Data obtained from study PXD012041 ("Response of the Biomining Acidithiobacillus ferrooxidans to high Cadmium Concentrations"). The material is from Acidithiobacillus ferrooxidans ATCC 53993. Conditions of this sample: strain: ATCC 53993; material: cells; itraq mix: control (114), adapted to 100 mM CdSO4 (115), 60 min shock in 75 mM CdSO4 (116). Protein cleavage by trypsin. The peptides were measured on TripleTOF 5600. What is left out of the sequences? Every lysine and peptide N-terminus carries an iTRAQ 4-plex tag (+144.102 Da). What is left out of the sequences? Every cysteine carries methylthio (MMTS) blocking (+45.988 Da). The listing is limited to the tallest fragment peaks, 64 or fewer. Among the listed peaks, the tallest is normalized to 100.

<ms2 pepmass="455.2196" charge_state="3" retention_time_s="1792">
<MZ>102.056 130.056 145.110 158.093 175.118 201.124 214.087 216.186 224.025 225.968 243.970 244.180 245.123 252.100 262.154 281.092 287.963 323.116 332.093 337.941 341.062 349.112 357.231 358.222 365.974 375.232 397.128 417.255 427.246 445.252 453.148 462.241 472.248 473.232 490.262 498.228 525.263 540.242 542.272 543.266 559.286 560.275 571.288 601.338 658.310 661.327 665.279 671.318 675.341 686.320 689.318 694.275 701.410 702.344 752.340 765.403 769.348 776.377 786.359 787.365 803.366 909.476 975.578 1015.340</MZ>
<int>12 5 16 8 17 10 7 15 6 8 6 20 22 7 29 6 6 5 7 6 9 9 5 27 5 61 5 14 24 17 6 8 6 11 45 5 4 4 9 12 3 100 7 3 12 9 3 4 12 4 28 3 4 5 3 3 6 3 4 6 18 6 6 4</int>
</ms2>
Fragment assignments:
ion	m/z
y1 +R	175.118
y2 +S	262.154
y3 +L	375.232
y4 +D	490.262
y6 +NA	675.341
b1 +V	244.180
b2 +N	358.222
b3 +S	445.252
b4 +D	560.275
b5 +E	689.318
b6 +N	803.366
y1-NH3	158.093
y2-NH3	245.123
y3-H2O	357.231
y4-H2O	472.248
y4-NH3	473.232
y6-NH3	658.310
y7-H2O	786.359
y7-NH3	787.365
b3-H2O	427.246
b4-H2O	542.272
b5-H2O	671.318
a1	216.186
a3	417.255
a5	661.327
LS internal	201.124
E immonium	102.056
whole tag	145.110
First choice: VNSDENADLSR
Certainty: near certain, 99%
Mods: only the fixed ones | Theoretical neutral mass: 1362.6497 Da | Error: -9.3 ppm | Share of listed intensity explained: 74% | Backbone bonds with an ion: 10 of 10 | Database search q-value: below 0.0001 | Measured neutral mass: 1362.637 Da | Residues whose order the peaks leave open: none